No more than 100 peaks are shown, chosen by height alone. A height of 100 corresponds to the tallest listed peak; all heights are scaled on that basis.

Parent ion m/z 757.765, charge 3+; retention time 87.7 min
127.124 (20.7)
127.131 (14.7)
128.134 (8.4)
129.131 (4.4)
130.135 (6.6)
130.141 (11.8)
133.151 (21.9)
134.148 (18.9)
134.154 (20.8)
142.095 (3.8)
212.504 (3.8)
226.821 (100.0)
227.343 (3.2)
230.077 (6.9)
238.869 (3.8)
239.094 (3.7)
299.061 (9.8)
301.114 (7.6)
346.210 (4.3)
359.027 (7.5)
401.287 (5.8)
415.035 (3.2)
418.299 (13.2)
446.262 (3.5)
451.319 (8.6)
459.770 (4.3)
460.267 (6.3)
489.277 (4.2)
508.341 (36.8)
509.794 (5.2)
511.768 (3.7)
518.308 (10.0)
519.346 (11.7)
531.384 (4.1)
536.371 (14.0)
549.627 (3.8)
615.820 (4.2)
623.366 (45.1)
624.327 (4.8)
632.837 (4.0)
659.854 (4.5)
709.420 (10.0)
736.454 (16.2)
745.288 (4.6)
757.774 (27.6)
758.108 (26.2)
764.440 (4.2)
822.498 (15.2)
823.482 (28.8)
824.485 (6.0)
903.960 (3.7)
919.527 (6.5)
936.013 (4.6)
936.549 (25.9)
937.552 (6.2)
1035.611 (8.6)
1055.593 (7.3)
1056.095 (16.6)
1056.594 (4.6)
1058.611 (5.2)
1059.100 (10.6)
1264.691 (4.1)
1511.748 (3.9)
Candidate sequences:
- (+304.21)-LTW(+3.99)LNVNDALSIDGK(+304.21): strong
Monoisotopic mass: 2270.2767 Da
Share of listed intensity explained: 54%
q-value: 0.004
Precursor neutral mass: 2270.273 Da
Order taken from the database: N7-D8, A9-L10
Peak annotations: 623.366 (y3), 508.341 (y2), 823.482 (y5), 936.549 (b5), 133.151 (reporter ion), 134.154 (reporter ion), 127.124 (reporter ion), 134.148 (reporter ion), 736.454 (y4), 822.498 (b4), 127.131 (reporter ion), 418.299 (b1), 130.141 (reporter ion), 519.346 (b2), 709.420 (b3), 451.319 (y1), 1035.611 (b6), 128.134 (reporter ion), 301.114 (internal-NDA), 230.077 (internal-ND), 130.135 (reporter ion), 919.527 (b5-NH3), 460.267 (y6-NH3++), 937.552 (b5 iso1), 824.485 (y5 iso1), 659.854 (y10-NH3++), 129.131 (reporter ion), 1264.691 (b8)

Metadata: Protein cleavage by trypsin. Source instrument: Orbitrap Fusion Lumos.